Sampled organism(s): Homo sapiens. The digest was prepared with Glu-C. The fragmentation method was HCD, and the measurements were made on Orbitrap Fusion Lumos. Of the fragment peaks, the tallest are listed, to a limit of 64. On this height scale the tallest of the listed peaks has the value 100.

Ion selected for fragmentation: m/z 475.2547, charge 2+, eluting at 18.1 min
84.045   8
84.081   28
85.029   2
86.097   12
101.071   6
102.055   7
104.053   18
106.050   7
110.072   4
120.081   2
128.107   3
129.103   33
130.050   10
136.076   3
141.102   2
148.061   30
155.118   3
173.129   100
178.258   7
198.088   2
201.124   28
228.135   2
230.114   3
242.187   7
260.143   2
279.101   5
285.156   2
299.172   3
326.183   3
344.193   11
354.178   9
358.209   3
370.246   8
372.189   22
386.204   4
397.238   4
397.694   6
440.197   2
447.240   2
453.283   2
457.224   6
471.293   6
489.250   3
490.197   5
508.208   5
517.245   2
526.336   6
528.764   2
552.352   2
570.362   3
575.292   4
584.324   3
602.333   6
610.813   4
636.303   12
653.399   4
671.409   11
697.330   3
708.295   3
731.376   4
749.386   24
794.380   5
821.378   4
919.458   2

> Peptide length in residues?
Its length is 8 residues.

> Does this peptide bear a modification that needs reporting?
Negative.

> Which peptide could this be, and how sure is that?
TVIKQTME
Estimated confidence: very high, 99%
Next best: -

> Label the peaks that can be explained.
mz,ion
84.045,E-H2O immonium
84.081,K-NH3 immonium
86.097,L/I immonium
101.071,Q immonium
102.055,E immonium
104.053,M immonium
130.050,y1-H2O
148.061,y1
173.129,a2
201.124,b2
230.114,internal QT
242.187,internal IK
279.101,y2
358.209,internal KQT
370.246,internal IKQ
471.293,internal IKQT
489.250,internal KQTM
490.197,y4-H2O
508.208,y4
552.352,b5-H2O
570.362,b5
636.303,y5
653.399,b6-H2O
671.409,b6
731.376,y6-H2O
749.386,y6